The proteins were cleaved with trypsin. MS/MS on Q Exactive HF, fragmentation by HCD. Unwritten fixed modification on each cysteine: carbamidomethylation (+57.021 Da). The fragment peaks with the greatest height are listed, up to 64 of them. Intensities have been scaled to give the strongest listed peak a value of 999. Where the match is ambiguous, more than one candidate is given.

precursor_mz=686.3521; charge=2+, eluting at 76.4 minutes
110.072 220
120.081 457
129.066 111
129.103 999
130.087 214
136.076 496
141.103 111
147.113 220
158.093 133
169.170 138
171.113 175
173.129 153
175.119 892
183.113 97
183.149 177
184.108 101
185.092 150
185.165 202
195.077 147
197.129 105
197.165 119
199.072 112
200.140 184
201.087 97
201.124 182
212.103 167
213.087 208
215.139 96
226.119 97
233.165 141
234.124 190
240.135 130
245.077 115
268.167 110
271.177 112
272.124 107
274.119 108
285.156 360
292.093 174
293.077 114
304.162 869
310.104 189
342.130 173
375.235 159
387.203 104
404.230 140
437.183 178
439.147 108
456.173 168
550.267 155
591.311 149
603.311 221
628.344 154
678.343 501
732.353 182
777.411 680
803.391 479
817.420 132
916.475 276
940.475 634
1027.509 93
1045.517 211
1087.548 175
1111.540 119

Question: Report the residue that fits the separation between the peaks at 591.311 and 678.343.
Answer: Gap 87.032: serine (S), residue mass 87.032.

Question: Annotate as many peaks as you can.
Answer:
175.12: y1
375.24: y3
591.31: y5
678.34: y6
777.41: y7
940.48: y8
1087.55: y9
171.11: b2
285.16: b3
158.09: y1-NH3
271.18: y2-NH3
120.08: imm(F)
136.08: imm(Y)

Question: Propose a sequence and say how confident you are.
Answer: LGNFYVSSESIR (prob. 99%)

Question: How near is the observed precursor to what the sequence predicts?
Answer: The m/z should be 686.3488 in theory, so the error is +4.8 ppm.